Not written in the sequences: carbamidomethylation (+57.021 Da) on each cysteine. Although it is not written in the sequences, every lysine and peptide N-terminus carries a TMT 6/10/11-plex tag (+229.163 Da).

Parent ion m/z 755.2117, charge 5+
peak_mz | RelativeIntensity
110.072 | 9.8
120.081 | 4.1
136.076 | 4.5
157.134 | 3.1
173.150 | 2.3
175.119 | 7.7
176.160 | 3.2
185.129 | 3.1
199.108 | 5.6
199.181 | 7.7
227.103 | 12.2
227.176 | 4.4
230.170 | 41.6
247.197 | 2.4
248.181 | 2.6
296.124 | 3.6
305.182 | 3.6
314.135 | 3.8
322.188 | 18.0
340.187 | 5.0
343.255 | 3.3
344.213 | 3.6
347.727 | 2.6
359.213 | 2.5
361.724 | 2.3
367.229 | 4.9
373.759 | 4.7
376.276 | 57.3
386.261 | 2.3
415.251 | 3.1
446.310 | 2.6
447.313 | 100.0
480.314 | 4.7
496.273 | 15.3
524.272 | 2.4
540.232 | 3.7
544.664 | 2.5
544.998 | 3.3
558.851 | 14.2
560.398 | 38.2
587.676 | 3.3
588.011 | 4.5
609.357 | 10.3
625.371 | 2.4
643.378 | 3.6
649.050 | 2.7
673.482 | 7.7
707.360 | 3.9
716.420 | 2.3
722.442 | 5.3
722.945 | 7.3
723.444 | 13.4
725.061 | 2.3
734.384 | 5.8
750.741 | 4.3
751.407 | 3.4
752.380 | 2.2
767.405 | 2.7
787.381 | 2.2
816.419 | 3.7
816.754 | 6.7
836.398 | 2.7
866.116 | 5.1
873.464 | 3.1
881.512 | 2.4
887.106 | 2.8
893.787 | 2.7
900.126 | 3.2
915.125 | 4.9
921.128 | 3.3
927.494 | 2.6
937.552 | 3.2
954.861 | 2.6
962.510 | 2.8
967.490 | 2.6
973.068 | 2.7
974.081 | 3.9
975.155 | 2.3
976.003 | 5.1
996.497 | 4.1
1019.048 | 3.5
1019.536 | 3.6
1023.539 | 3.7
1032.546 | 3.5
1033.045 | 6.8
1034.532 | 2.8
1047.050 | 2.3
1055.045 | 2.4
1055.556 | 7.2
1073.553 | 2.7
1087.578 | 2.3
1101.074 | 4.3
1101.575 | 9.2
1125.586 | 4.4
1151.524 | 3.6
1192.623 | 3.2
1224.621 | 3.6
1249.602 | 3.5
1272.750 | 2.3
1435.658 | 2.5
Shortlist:
- HLYTEAW(+3.99)DADKASIHVM(+15.99)PDTPEILLAK	70%
- HLYTEAW(+3.99)DADKASIHVMP(+15.99)DTPEILLAK	5%
- HLYTEAW(+3.99)DADKASIHVMPDTP(+15.99)EILLAK	5%
- something else	20%
Measured neutral mass: 3771.022 Da
Peaks accounted for for the first candidate: 110.072 immonium H | 136.076 immonium Y | 157.134 LA-CO internal | 185.129 LA internal | 199.108 TP internal | 199.181 IL-CO internal | 227.103 PE internal | 227.176 IL internal | 230.170 tag ion | 296.124 PDT-H2O internal | 314.135 PDT internal | 340.187 PEI internal | 367.229 b1 | 376.276 y1 | 447.313 y2 | 480.314 b2 | 540.232 PDTPE internal | 560.398 y3 | 625.371 b3-H2O | 643.378 b3 | 673.482 y4 | 734.384 b15^3+ | 767.405 b16^3+ | 816.419 b17^3+ | 816.754 b17^3+ M+1 | 873.464 b5 | 887.106 b19^3+ | 967.490 b13-NH3^2+ | 976.003 b13^2+ | 1023.539 b14-H2O^2+ | 1032.546 b14^2+ | 1033.045 b14^2+ M+1 | 1101.074 b15^2+ | 1101.575 b15^2+ M+1 | 1249.602 b8 | 1435.658 b10

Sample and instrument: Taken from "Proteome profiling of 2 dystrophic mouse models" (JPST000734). The sample derives from Mus musculus. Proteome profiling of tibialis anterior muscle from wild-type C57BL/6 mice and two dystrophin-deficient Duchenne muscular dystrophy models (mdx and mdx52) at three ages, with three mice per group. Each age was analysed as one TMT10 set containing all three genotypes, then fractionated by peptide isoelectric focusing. Sample details: strain: C57BL/6 background; material: tibialis anterior muscle; health: mixed: healthy and Duchenne muscular dystrophy models; time: 16 weeks of age; multiplexed genotypes: wild type, mdx, mdx52 (3 mice each); fraction: IEF fraction 66. The digestion used trypsin. The instrument in this experiment was Q Exactive; ions were fragmented by HCD.